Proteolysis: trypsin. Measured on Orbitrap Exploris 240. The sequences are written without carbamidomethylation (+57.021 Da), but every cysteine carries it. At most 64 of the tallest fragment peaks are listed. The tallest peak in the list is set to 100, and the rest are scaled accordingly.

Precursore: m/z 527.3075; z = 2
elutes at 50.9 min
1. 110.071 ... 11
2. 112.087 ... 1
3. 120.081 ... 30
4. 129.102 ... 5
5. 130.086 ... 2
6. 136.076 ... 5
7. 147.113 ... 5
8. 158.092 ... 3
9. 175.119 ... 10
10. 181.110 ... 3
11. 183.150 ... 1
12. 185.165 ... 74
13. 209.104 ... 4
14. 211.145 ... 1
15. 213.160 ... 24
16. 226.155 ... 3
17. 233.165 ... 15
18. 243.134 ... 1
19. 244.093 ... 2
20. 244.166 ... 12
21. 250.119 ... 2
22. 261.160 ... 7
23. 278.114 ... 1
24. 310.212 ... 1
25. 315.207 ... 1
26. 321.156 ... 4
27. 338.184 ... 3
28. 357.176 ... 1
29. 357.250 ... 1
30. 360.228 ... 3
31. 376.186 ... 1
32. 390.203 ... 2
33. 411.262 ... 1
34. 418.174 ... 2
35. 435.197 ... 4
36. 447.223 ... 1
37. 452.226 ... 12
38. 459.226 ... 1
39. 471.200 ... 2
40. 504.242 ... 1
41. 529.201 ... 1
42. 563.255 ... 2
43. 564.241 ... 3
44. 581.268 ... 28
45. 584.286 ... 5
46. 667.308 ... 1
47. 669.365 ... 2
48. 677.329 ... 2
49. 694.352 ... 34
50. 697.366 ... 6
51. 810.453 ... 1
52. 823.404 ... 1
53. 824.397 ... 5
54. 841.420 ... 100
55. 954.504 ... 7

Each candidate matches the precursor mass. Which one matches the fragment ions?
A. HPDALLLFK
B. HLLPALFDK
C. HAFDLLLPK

The answer is C. How many b and y ions does each candidate match? 1 for A, 1 for B and 8 for C.

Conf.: confident, 99%
Peak assignments: H immonium = 110.07; F immonium = 120.08; y1-H2O = 129.10; y1-NH3 = 130.09; y1 = 147.11; a2 = 181.11; b2 = 209.10; y2-H2O = 226.16; y2 = 244.17; y3 = 357.25; b4 = 471.20; b5 = 584.29; b6 = 697.37; b7 = 810.45
Another precursor seems to contribute: VIFLENYR/2 at m/z 527.29, with y1 = 175.12; b2 = 213.16; y2 = 338.18; b3 = 360.23; y3 = 452.23; y4 = 581.27; y5 = 694.35; y6 = 841.42; y7 = 954.50